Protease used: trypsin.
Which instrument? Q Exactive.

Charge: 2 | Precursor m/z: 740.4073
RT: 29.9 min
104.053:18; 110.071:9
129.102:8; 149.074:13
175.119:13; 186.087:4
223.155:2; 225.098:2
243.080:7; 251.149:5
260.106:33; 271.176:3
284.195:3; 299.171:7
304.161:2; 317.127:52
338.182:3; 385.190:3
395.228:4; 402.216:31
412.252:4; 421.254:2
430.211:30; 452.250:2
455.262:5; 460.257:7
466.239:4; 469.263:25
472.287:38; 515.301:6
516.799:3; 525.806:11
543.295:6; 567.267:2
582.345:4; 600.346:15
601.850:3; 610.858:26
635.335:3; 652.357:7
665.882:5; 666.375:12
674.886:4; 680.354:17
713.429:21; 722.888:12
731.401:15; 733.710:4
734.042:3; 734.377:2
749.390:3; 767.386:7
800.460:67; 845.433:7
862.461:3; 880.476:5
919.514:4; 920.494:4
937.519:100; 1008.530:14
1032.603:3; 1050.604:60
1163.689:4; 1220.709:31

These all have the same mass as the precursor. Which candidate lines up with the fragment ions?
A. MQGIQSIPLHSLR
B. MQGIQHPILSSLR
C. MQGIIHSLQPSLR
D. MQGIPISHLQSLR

Option C, MQGIIHSLQPSLR. Matches among the b and y ions: 11 for A, 11 for B, 22 for C and 11 for D.

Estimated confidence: confident
Peak identities: y1 +R (175.119), y4 +PSL (472.287), y5 +Q (600.346), y6 +L (713.429), y7 +S (800.460), y8 +H (937.519), y8^2 (469.263), y9 +I (1050.604), y9^2 (525.806), y10 +I (1163.689), y10^2 (582.345), y11 +G (1220.709), y11^2 (610.858), y12^2 +Q (674.886), b2 +MQ (260.106), b3 +G (317.127), b4 +I (430.211), b5 +I (543.295), b6 +H (680.354), b7 +S (767.386), b8 +L (880.476), b9 +Q (1008.530), y2-17 (271.176), y4-17 (455.262), y8-18 (919.514), y8-17 (920.494), y8-18^2 (460.257), y9-18 (1032.603), y9-18^2 (516.799), y11-18^2 (601.850), y12-18^2 (665.882), y12-17^2 (666.375), b2-17 (243.080), b8-18 (862.461), a4 (402.216), a5 (515.301), a6 (652.357), precursor-18^2 (731.401), internal-QG (186.087), internal-IH-28 (223.155), internal-HS (225.098), internal-IH (251.149), internal-GII (284.195), internal-QGI (299.171), internal-IHS (338.182), internal-QGII (412.252), internal-GIIH (421.254), internal-HSLQ (466.239), Imm-M (104.053), Imm-H (110.071)